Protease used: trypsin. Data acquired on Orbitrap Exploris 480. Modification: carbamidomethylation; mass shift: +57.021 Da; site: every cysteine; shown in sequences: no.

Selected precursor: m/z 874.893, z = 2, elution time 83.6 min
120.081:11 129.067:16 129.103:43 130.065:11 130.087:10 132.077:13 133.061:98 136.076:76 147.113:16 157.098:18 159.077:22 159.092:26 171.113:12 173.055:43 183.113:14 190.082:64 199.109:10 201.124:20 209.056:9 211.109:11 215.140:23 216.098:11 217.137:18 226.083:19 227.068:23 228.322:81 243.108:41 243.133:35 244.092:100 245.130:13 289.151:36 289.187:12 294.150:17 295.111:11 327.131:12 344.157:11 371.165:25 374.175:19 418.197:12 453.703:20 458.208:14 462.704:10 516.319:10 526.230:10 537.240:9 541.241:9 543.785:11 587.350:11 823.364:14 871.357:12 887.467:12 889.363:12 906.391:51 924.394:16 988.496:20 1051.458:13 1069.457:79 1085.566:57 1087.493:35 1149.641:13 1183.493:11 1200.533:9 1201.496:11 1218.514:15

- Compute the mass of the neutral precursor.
  From (m/z − 1.00728) × 2 we get 1747.771 Da.

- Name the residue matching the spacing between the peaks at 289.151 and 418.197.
  A residue mass of 129.043, that of glutamate (E), matches the observed gap of 129.046.

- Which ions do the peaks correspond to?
  133.061 y1 | 190.082 y2 | 289.151 y3 | 418.197 y4 | 243.108 b2 | 371.165 b3 | 458.208 b4 | 823.364 b7 | 924.394 b8 | 1218.514 b10 | 173.055 y2-NH3 | 226.083 b2-NH3 | 541.241 b5-H2O | 906.391 b8-H2O | 1069.457 b9-H2O | 1201.496 b10-NH3 | 129.103 int VG-CO | 157.098 int VG | 215.140 int LE-CO | 216.098 int QS | 217.137 int ML-CO | 243.133 int LE | 245.130 int ML | 295.111 int YM | 344.157 int QQS | 374.175 int MLE | 537.240 int YMLE | 136.076 imm Y

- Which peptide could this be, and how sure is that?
  NQQSTTYTYMLEVGN
Reliability: confident
Lower-ranked matches: -

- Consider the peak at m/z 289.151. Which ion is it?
  The identity of the m/z 289.151 peak is y3: the last 3 residues (VGN), charge 1+.

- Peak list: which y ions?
  y1, y2, y3 and y4.

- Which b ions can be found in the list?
  b2, b3, b4, b7, b8 and b10.

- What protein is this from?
  Tfp pilus assembly protein PilV (NCTC10529_01294, A0AAX2J533), residues 190 to 204.